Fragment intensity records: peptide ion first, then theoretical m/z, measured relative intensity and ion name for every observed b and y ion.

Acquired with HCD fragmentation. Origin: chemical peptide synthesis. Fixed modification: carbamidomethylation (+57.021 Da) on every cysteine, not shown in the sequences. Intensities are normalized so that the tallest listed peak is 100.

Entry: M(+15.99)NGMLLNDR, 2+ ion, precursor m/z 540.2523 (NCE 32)
175.119 62 y1
262.086 48 b2
290.146 7 y2
315.682 5 y5^2+
319.107 30 b3
404.189 53 y3
450.148 7 b4
517.273 100 y4
563.232 3 b5
630.357 69 y5
676.316 1 b6
761.397 27 y6
790.359 1 b7
818.419 62 y7
932.462 19 y8

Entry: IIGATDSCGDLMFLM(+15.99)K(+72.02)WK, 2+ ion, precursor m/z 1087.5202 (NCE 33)
147.113 93 y1
227.175 68 b2
284.197 100 b3
333.192 35 y2
533.308 63 y3
680.344 36 y4
793.428 67 y5
940.496 73 y6
1071.537 41 y7
1184.621 32 y8

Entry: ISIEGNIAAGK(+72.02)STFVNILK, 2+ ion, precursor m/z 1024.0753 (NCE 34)
147.113 27 y1
201.123 59 b2
260.197 37 y2
314.207 46 b3
373.281 15 y3
443.250 15 b4
487.324 52 y4
586.392 14 y5
614.314 23 b6
727.398 16 b7
733.461 18 y6
834.508 16 y7
921.540 30 y8
1121.656 17 y9
1178.678 68 y10
1249.715 58 y11
1320.752 100 y12
1433.836 25 y13
1604.901 10 y15